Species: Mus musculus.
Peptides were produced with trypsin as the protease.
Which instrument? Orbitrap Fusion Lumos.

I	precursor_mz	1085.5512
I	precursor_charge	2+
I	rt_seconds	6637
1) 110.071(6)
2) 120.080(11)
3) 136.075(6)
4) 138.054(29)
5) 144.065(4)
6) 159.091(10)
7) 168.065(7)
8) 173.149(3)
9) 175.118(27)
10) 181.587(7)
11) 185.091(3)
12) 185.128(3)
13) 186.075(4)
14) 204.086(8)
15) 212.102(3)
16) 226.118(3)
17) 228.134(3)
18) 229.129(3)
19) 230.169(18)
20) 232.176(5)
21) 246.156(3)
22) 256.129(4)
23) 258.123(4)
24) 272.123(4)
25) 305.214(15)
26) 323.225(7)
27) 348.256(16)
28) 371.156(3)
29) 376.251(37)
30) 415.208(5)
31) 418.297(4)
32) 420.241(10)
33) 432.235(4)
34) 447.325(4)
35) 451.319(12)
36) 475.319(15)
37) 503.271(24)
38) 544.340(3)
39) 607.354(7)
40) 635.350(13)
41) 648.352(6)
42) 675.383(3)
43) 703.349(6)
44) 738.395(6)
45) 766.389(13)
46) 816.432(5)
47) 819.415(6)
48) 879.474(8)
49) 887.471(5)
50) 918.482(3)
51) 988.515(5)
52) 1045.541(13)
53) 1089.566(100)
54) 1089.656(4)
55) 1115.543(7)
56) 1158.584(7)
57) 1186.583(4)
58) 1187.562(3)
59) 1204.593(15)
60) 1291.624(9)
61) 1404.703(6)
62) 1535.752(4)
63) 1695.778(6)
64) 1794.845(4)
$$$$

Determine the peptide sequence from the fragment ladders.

The 2+ precursor at m/z 1085.5512 corresponds to a neutral mass of 2169.088 Da.

In the y series, reading runs from the C-terminus and begins at water plus a proton (19.018):
y1 175.118: +156.100 = R
y2 246.156: +71.038 = A
y3 432.235: +186.079 = W
y4 503.271: +71.036 = A
y6 703.349: +200.078 = possibly A + E
y7 816.432: +113.083 = L/I
y8 887.471: +71.039 = A
y9 988.515: +101.044 = T
y10 1089.566: +101.051 = T
y11 1204.593: +115.027 = a mass that would fit D
y12 1291.624: +87.031 = S
y13 1404.703: +113.079 = L/I
y14 1535.752: +131.049 = M
y15 1695.778: +160.026 = C(+57.02)
y16 1794.845: +99.067 = V
Last y ion to whole peptide (MH+): 375.25 = A with the terminal +304.21

b series, read from the N-terminus, beginning at a proton (1.007):
b1 376.251: +375.244 = A with the terminal +304.21
b2 475.319: +99.068 = V
b3 635.350: +160.031 = C(+57.02)
b4 766.389: +131.039 = M
b5 879.474: +113.085 = L/I

Sequence with mass gaps: (tmtpro)-AVC(cam)MLS(115.027 Da)TTAL(200.078 Da)AWAR. L = Leu or Ile.

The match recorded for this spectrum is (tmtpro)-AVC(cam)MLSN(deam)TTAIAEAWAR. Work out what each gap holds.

115.027 = N(deam) (calculated 115.027)
200.078 = AE (calculated 200.080)
The peptide's calculated mass is 2169.088 Da.

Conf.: 99%
Explained peaks:
159.091	imm(W)
175.118	y1
185.128	internal-AI
229.129	y2-NH3
246.156	y2
258.123	internal-AW
272.123	internal-AEA
305.214	intact tag
348.256	a1
376.251	b1
415.208	y3-NH3
432.235	y3
447.325	a2
475.319	b2
503.271	y4
607.354	a3
635.350	b3
703.349	y6
738.395	a4
766.389	b4
816.432	y7
879.474	b5
887.471	y8
988.515	y9
1089.566	y10
1186.583	y11-H2O
1187.562	y11-NH3
1204.593	y11
1291.624	y12
1404.703	y13
1535.752	y14
1695.778	y15
1794.845	y16